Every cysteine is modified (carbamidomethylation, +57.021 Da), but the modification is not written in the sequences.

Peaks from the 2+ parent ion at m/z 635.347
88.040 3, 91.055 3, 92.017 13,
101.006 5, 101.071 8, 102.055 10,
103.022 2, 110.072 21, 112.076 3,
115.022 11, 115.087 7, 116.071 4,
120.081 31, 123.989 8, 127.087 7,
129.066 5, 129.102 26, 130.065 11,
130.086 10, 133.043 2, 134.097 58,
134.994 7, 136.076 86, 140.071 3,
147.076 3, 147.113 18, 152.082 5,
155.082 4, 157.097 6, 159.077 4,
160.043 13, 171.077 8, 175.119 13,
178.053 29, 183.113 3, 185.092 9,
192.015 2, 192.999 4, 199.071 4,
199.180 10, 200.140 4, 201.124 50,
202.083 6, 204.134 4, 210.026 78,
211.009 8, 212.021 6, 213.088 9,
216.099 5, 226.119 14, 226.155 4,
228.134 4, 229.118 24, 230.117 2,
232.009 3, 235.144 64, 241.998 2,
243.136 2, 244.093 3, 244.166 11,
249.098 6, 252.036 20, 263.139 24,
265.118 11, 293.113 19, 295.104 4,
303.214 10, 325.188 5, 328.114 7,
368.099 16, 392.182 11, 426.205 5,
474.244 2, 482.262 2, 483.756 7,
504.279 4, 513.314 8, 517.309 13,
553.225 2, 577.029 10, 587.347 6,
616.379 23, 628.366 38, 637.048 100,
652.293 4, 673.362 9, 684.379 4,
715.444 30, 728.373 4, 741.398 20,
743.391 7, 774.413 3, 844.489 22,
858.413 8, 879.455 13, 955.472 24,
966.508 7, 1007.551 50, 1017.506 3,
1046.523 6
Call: YVYEVVVDRK, probability 0.99
Chemical formula: C59H92N14O17 | Intensity explained: 30% | Source protein: Bleomycin hydrolase (BLMH, Q13867) | Position in protein: 418-427 | Species: Homo sapiens | Measured neutral mass: 1268.679 Da | Termini: one end was not made by the enzyme
Peaks accounted for:
* 88.040 = D immonium
* 102.055 = E immonium
* 129.102 = y1-H2O
* 130.086 = y1-NH3
* 136.076 = Y immonium
* 147.113 = y1
* 235.144 = a2
* 263.139 = b2
* 303.214 = y2
* 392.182 = int VYE
* 426.205 = b3
* 504.279 = y8²⁺
* 517.309 = y4
* 616.379 = y5
* 715.444 = y6
* 844.489 = y7
* 1007.551 = y8

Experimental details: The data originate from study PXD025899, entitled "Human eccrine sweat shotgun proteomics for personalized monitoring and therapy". The sample analysed here came from Homo sapiens. The sample: material: eccrine sweat; clinical group: healthy. Enzyme used for proteolysis: trypsin. Source instrument: Q Exactive Plus. Peaks come from MaxQuant's processed lists, in which most multiply charged fragments are given as 1+.